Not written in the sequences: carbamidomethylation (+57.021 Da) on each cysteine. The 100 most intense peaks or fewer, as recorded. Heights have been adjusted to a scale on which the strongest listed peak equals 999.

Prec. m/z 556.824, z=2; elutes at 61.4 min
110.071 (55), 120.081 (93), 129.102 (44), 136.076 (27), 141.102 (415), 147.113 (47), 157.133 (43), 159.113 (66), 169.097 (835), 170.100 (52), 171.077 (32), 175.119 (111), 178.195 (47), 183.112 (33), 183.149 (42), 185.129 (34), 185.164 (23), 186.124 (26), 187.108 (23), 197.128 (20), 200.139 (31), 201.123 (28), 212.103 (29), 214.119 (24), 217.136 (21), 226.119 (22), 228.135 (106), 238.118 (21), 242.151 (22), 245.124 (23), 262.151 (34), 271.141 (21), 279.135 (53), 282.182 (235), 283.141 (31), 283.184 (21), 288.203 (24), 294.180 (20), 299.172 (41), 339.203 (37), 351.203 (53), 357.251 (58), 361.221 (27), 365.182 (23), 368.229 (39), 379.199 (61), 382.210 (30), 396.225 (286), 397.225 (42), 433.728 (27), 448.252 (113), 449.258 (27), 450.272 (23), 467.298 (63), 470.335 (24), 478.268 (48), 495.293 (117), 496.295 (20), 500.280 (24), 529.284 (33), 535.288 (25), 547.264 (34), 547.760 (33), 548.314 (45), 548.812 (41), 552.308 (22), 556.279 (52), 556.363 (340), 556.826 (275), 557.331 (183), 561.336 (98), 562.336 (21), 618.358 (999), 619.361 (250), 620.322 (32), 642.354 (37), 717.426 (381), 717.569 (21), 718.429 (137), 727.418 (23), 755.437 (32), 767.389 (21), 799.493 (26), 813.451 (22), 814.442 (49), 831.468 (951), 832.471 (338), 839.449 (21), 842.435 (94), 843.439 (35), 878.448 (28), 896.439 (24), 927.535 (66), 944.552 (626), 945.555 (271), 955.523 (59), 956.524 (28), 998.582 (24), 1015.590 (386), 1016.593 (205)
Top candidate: PAINVGLSVSR (confidence 90%); alternatively LANPVTTIQR (confidence 5%)
The fragments do not clearly separate these candidates.
Precursor neutral mass: 1111.633 Da
Peak identities for the leading candidate:
mz,ion
141.102,a2
157.133,internal AI-28
159.113,internal SV-28
169.097,b2
170.100,b2 isotope
175.119,y1
183.112,internal LS-18
185.129,internal AI
186.124,internal NV-28
187.108,internal SV
200.139,internal IN-28
201.123,internal LS
214.119,internal NV
228.135,internal IN
245.124,y2-17
262.151,y2
271.141,internal NVG
282.182,b3
283.184,b3 isotope
299.172,internal AIN
361.221,y3
368.229,a4
379.199,b4-17
396.225,b4
397.225,b4 isotope
448.252,y4
449.258,y4 isotope
467.298,a5
478.268,b5-17
495.293,b5
496.295,b5 isotope
535.288,b6-17
548.314,precursor-17^2+
548.812,precursor-17^2+ isotope
556.826,precursor^2+
557.331,precursor^2+ isotope
561.336,y5
562.336,y5 isotope
618.358,y6
619.361,y6 isotope
717.426,y7
718.429,y7 isotope
813.451,y8-18
814.442,y8-17
831.468,y8
832.471,y8 isotope
927.535,y9-17
944.552,y9
945.555,y9 isotope
1015.590,y10
1016.593,y10 isotope

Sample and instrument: Species of origin: Homo sapiens. Sample details: material: retinal pigment epithelium, organelle-enriched fraction; clinical group: early AMD (Minnesota Grading System stage 2). Proteins were cut into peptides with trypsin. Acquired on Orbitrap Fusion Lumos.